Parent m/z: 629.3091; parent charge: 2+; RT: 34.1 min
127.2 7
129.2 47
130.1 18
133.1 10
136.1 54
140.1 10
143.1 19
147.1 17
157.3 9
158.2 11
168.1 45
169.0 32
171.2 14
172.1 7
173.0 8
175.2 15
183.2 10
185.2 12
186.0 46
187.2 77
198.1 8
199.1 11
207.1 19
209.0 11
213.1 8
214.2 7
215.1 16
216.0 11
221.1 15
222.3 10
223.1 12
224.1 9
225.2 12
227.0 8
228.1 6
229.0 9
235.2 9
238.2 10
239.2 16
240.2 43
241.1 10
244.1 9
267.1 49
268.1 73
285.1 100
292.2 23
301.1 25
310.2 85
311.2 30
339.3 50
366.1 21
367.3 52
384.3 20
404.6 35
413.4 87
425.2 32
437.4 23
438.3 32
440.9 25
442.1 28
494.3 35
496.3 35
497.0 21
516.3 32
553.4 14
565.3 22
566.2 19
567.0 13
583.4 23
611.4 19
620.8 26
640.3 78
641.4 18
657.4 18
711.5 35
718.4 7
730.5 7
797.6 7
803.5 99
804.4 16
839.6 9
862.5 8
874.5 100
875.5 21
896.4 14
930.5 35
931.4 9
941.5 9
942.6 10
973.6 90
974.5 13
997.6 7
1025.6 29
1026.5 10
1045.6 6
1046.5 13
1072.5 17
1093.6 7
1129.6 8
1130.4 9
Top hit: QGVVAYGSADYK (prob. 99%)
Mods: none
Molecular formula: C56H84N14O19
Calculated monoisotopic mass: 1256.6037 Da
Precursor error: -0.1 ppm
Matched intensity: 51%
Bond coverage: 11 of 11
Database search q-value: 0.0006
Protein: Rhodanese domain-containing protein (FOXG_17741, A0A0J9UG34)
Measured neutral mass: 1256.604 Da
Matched peaks: 129.2 -> y1-H2O; 136.1 -> Imm-Y; 147.1 -> y1; 158.2 -> a2; 168.1 -> b2-H2O; 186.0 -> b2; 267.1 -> b3-H2O; 268.1 -> b3-NH3; 285.1 -> b3; 292.2 -> y2-H2O; 310.2 -> y2; 366.1 -> b4-H2O; 367.3 -> b4-NH3; 384.3 -> b4; 425.2 -> y3; 437.4 -> b5-H2O; 496.3 -> y4; 565.3 -> y5-H2O or y11++; 583.4 -> y5; 640.3 -> y6; 641.4 -> y6 isotope; 657.4 -> b7-H2O; 803.5 -> y7; 804.4 -> y7 isotope; 874.5 -> y8; 875.5 -> y8 isotope; 973.6 -> y9; 974.5 -> y9 isotope; 1072.5 -> y10; 1093.6 -> b11-H2O; 1129.6 -> y11

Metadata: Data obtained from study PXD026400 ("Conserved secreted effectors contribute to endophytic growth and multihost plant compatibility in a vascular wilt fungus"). Source organism: Fusarium oxysporum f. sp. lycopersici 4287. Recorded for this sample: strain: 4287; extract: secreted proteins, 3 kDa cutoff concentrate, in-gel trypsin digest. The peptides come from proteins digested with trypsin. MS instrument: LTQ Orbitrap Elite. Fragments were measured at unit resolution, so match them within 0.5 m/z.